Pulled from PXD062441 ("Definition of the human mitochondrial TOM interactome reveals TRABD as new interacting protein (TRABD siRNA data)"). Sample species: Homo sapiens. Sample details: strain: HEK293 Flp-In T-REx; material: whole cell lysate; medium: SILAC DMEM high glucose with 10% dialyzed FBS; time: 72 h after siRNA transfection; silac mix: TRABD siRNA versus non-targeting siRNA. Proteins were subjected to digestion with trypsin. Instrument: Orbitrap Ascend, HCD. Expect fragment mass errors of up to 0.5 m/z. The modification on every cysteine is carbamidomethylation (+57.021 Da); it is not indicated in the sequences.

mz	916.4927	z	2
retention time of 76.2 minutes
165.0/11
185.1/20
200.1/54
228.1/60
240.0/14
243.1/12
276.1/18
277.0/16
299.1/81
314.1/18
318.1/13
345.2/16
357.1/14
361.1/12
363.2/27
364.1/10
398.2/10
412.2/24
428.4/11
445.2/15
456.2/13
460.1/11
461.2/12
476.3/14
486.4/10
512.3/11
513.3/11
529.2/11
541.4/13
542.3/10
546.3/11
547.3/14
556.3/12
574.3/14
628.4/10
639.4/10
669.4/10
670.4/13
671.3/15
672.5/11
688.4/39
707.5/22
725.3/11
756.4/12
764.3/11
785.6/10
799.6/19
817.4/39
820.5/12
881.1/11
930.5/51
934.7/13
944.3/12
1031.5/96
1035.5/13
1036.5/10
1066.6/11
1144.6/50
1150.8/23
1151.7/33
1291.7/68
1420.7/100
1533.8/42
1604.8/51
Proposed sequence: NIAIEFLTLENEIFR(+10), 99%
PTMs: a heavy SILAC label on R15; Mass error: -2.5 ppm; Explained intensity: 60%; Bonds covered: 11 of 14; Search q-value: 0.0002; From protein: Structural maintenance of chromosomes protein 4 (SMC4, Q9NTJ3); Measured neutral mass: 1830.971 Da; Order not shown by the fragments: N1-I2, E10-N11, I13-F14
Peak assignments: 185.1 -> y1, 200.1 -> a2, 228.1 -> b2, 299.1 -> b3, 314.1 -> y2-18, 412.2 -> b4, 445.2 -> y3, 541.4 -> b5, 556.3 -> y4-18, 574.3 -> y4, 670.4 -> b6-18 or y5-18, 671.3 -> b6-17 or y5-17, 688.4 -> y5 or b6, 817.4 -> y6, 930.5 -> y7, 1031.5 -> y8, 1144.6 -> y9, 1291.7 -> y10, 1420.7 -> y11, 1533.8 -> y12, 1604.8 -> y13